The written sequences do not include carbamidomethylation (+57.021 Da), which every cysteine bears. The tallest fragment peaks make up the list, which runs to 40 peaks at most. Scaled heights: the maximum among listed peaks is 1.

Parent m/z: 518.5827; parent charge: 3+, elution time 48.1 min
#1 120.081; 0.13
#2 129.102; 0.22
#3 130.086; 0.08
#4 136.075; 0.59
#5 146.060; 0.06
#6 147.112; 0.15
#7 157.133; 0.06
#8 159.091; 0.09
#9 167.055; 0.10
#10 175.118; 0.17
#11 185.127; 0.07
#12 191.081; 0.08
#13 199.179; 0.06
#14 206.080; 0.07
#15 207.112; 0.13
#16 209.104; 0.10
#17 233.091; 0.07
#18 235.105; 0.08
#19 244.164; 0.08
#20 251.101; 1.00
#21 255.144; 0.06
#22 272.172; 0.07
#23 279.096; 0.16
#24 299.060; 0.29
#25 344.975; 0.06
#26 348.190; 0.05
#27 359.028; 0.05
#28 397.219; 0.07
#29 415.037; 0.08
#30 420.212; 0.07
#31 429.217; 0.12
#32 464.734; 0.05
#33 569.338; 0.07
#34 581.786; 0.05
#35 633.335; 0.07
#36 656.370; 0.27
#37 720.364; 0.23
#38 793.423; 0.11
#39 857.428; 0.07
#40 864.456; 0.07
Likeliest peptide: DYIAYAHSTIM(ox)PR
Reliability: 99%
Monoisotopic mass: 1552.7344 Da | Explained intensity: 68% | Backbone bonds with an ion: 8 of 12 | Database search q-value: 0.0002 | Source protein: DNA replication licensing factor MCM4 (Mcm4, P49717) | Protein positions: 688-700 | Observed mass: 1552.726 Da
Peak assignments: 136.075 imm(Y) | 157.133 int. IA-CO | 175.118 y1 | 185.127 int. IA | 207.112 int. AY-CO | 209.104 int. AH | 235.105 int. AY | 251.101 a2 | 255.144 y2-NH3 | 272.172 y2 | 279.096 b2 | 348.190 int. YIA | 397.219 y7-CH4SO++ | 420.212 y7-H2O++ | 429.217 y7++ | 464.734 y8++ | 569.338 y5-CH4SO | 581.786 y10++ | 633.335 y5 | 656.370 y6-CH4SO | 720.364 y6 | 793.423 y7-CH4SO | 857.428 y7

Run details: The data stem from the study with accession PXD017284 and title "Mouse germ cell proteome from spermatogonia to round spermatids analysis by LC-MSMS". Sample from Mus musculus. Protease: trypsin. Instrument: Q Exactive HF, HCD.